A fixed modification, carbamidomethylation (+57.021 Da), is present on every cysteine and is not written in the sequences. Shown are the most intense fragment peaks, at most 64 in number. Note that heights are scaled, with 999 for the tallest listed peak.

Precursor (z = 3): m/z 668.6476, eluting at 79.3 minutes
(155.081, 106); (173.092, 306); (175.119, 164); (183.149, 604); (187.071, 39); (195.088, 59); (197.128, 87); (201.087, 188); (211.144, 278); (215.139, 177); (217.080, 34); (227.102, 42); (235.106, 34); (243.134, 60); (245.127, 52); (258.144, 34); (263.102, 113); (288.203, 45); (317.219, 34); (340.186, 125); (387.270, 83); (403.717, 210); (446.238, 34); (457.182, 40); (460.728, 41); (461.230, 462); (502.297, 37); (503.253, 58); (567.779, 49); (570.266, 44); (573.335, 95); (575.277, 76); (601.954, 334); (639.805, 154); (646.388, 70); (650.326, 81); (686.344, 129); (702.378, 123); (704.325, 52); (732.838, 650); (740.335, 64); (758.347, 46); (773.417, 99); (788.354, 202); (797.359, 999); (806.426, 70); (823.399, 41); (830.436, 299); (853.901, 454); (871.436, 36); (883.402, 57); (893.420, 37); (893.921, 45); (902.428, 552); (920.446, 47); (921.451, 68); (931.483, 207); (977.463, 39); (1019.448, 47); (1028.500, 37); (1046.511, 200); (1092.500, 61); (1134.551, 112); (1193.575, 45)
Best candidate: AEPLEGEELDDRFGPSSR
Assignment confidence: 99%
Calculated mass: 2002.9232 Da
Share of listed intensity explained: 72%
Cleavages seen: 12 of 17
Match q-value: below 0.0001
Protein match: Orc1-like AAA ATPase domain-containing protein (SPOA0203, Q5LL26)
Taxon: Ruegeria pomeroyi
Neutral mass: 2002.921 Da
Order not fixed by the main ion series: A1-E2, E8-D10, P15-S17
Peak assignments:
(155.081, 106) internal-GP; (173.092, 306) a2; (175.119, 164) y1; (183.149, 604) internal-PL-CO; (187.071, 39) internal-EG; (195.088, 59) ?; (197.128, 87) ?; (201.087, 188) b2; (211.144, 278) internal-PL; (215.139, 177) internal-LE-CO; (217.080, 34) ?; (227.102, 42) internal-EP; (235.106, 34) ?; (243.134, 60) internal-LE; (245.127, 52) y2-NH3; (258.144, 34) ?; (263.102, 113) ?; (288.203, 45) ?; (317.219, 34) ?; (340.186, 125) internal-EPL; (387.270, 83) ?; (403.717, 210) y7++; (446.238, 34) y4; (457.182, 40) ?; (460.728, 41) ?; (461.230, 462) y8++; (502.297, 37) ?; (503.253, 58) y5; (567.779, 49) ?; (570.266, 44) ?; (573.335, 95) ?; (575.277, 76) ?; (601.954, 334) y16+++; (639.805, 154) y11++; (646.388, 70) ?; (650.326, 81) y6; (686.344, 129) ?; (702.378, 123) ?; (704.325, 52) y12++; (732.838, 650) y13++; (740.335, 64) ?; (758.347, 46) ?; (773.417, 99) ?; (788.354, 202) y14-H2O++; (797.359, 999) y14++; (806.426, 70) y7; (823.399, 41) ?; (830.436, 299) ?; (853.901, 454) y15++; (871.436, 36) ?; (883.402, 57) ?; (893.420, 37) y16-H2O++; (893.921, 45) y16-NH3++; (902.428, 552) y16++; (920.446, 47) ?; (921.451, 68) y8; (931.483, 207) ?; (977.463, 39) ?; (1019.448, 47) y9-NH3; (1028.500, 37) ?; (1046.511, 200) ?; (1092.500, 61) ?; (1134.551, 112) ?; (1193.575, 45) ?
Probably co-isolated: AAFDTGAEADLVR (2+, m/z 668.33): 387.27: y3, 502.30: y4, 573.34: y5, 702.38: y6, 773.42: y7, 830.44: y8, 931.48: y9, 1046.51: y10, 1193.58: y11

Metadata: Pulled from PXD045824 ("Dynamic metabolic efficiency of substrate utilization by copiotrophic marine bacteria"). Species in the dataset: Alteromonas macleodii and Ruegeria pomeroyi DSS-3. Sample details: strain: DSS-3; material: cells; medium: acetate. Digestion: trypsin. For these measurements the instrument was Orbitrap Fusion.